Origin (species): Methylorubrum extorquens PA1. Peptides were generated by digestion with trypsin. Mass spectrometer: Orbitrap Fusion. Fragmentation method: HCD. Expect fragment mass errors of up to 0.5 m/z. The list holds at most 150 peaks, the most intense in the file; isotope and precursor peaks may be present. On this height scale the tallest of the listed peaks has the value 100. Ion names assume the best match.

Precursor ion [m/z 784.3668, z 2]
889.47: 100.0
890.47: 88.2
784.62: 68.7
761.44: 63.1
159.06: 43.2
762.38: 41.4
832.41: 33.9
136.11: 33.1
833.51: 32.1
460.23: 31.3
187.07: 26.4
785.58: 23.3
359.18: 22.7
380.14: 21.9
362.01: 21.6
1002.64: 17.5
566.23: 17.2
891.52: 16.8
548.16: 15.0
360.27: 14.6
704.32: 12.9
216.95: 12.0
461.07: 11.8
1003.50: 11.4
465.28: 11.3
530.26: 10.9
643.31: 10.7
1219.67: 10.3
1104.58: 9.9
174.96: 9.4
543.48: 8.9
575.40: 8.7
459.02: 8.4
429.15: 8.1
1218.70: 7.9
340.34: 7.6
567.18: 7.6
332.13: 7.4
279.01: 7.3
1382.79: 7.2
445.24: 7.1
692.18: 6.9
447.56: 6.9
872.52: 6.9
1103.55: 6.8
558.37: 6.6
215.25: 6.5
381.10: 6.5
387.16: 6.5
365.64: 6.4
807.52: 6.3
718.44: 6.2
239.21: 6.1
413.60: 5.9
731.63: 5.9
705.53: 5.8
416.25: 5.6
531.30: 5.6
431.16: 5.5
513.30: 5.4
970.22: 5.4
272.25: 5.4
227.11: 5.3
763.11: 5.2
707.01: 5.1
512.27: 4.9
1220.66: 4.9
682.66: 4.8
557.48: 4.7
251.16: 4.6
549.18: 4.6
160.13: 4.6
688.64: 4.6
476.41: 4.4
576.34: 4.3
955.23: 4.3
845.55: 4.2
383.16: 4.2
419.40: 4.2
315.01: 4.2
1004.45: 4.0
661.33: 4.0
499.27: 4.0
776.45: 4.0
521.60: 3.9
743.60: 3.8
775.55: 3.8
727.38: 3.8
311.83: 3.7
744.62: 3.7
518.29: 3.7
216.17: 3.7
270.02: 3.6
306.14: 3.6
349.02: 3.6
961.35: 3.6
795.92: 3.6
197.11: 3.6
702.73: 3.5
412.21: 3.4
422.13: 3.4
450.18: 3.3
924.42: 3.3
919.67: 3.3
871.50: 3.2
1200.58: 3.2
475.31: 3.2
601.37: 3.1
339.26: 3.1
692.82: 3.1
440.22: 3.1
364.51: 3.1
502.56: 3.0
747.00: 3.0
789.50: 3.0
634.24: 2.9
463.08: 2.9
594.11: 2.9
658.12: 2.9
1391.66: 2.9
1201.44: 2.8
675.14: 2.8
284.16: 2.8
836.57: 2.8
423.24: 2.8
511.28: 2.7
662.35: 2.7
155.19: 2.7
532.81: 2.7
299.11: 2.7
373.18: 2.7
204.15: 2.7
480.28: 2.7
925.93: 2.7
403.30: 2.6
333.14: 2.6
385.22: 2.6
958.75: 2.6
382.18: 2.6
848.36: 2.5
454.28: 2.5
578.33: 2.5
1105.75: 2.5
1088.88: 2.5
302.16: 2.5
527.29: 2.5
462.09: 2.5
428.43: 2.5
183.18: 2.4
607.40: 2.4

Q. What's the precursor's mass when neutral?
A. Computed: 1566.719 Da. Method: (m/z − 1.00728) × 2.

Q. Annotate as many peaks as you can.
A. 174.96 y1+, 359.18 y3+, 460.23 y4+, 575.40 y5+, 704.32 y6+, 761.44 y7+, 832.41 y8+, 889.47 y9+, 1002.64 y10+, 1103.55 y11+, 187.07 b2+, 465.28 b4+, 566.23 b5+, 543.48 y11-H2O++, 1200.58 y12-H2O+, 332.13 b3-H2O+, 548.16 b5-H2O+, 661.33 b6-H2O+, 718.44 b7-H2O+, 159.06 a2+, 136.11 imm. Y, 461.07 y4+ 13C, 549.18 b5-H2O+ 13C, 567.18 b5+ 13C, 576.34 y5+ 13C, 1003.50 y10+ 13C, 1201.44 y12-H2O+ 13C

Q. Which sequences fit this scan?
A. SVYDTLGAGEDTPSR
Conf.: 99%
Competing matches: none found